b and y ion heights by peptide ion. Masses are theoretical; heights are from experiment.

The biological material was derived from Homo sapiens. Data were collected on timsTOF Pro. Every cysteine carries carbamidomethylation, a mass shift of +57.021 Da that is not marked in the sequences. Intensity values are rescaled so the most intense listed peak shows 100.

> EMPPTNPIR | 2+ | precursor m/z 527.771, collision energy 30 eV
-----
385.256 : 36 = y3
499.299 : 49 = y4
600.346 : 78 = y5
697.399 : 100 = y6
794.452 : 39 = y7
-----

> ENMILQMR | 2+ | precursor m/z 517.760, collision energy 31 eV
-----
306.159 : 89 = y2
434.218 : 100 = y3
547.302 : 80 = y4
660.386 : 59 = y5
905.470 : 94 = y7
-----

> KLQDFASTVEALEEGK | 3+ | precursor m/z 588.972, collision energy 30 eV
-----
204.134 : 12 = y2
288.155 : 11 = y5²⁺
316.674 : 8 = b5²⁺
333.177 : 19 = y3
352.192 : 18 = b6²⁺
370.245 : 7 = b3
437.729 : 10 = y8²⁺
446.232 : 13 = b8²⁺
462.219 : 37 = y4
485.272 : 25 = b4
488.253 : 7 = y9²⁺
495.766 : 11 = b9²⁺
575.304 : 55 = y5
632.340 : 50 = b5
646.341 : 59 = y6
703.377 : 40 = b6
775.383 : 100 = y7
790.409 : 24 = b7
874.452 : 46 = y8
891.457 : 40 = b8
975.499 : 9 = y9
990.525 : 9 = b9
1062.531 : 14 = y10
1119.568 : 7 = b10
1190.605 : 2 = b11
-----

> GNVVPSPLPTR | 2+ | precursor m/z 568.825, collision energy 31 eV
-----
271.140 : 26 = b3
370.208 : 25 = b4
373.219 : 29 = y3
467.261 : 27 = b5
554.293 : 15 = b6
583.356 : 14 = y5
651.346 : 26 = b7
670.388 : 19 = y6
767.441 : 100 = y7
866.509 : 22 = y8
965.578 : 19 = y9
-----

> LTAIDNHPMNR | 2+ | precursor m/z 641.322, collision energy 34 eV
-----
286.176 : 100 = b3
517.255 : 81 = y4
654.314 : 49 = y5
765.389 : 63 = b7
883.384 : 78 = y7
996.468 : 57 = y8
1067.505 : 29 = y9
-----

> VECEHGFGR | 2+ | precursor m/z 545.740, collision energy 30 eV
-----
379.209 : 80 = y3
436.230 : 72 = y4
573.289 : 100 = y5
702.332 : 98 = y6
862.362 : 97 = y7
991.405 : 97 = y8
-----

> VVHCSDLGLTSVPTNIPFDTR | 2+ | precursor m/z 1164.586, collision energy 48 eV
-----
538.262 : 75 = y4
635.315 : 66 = y5
811.377 : 44 = b7
868.398 : 100 = b8
981.482 : 62 = b9
1060.542 : 77 = y9
1082.530 : 37 = b10
1159.611 : 64 = y10
1246.643 : 29 = y11
1268.630 : 43 = b12
-----

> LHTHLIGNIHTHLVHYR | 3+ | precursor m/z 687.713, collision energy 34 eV
-----
251.150 : 24 = b2
352.198 : 70 = b3
475.241 : 26 = y3
489.257 : 34 = b4
531.783 : 24 = y8²⁺
568.820 : 47 = b10²⁺
574.310 : 33 = y4
588.325 : 39 = y9²⁺
602.341 : 29 = b5
619.344 : 19 = b11²⁺
673.857 : 100 = y11²⁺
687.394 : 19 = y5
715.425 : 40 = b6
730.399 : 27 = y12²⁺
772.446 : 49 = b7
824.453 : 29 = y6
855.471 : 32 = y14²⁺
862.479 : 13 = b15²⁺
886.489 : 31 = b8
905.995 : 44 = y15²⁺
925.500 : 14 = y7
999.573 : 12 = b9
1062.559 : 24 = y8
1136.632 : 23 = b10
1175.643 : 37 = y9
1346.708 : 33 = y11
-----

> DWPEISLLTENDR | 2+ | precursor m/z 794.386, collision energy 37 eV
-----
404.189 : 69 = y3
528.209 : 89 = b4
533.231 : 51 = y4
634.279 : 76 = y5
641.293 : 81 = b5
747.363 : 85 = y6
860.447 : 47 = y7
947.479 : 100 = y8
1060.563 : 49 = y9
1189.606 : 80 = y10
1286.659 : 24 = y11
-----

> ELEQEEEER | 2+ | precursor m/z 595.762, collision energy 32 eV
-----
433.204 : 77 = y3
562.247 : 73 = y4
691.289 : 100 = y5
819.348 : 62 = y6
948.391 : 77 = y7
-----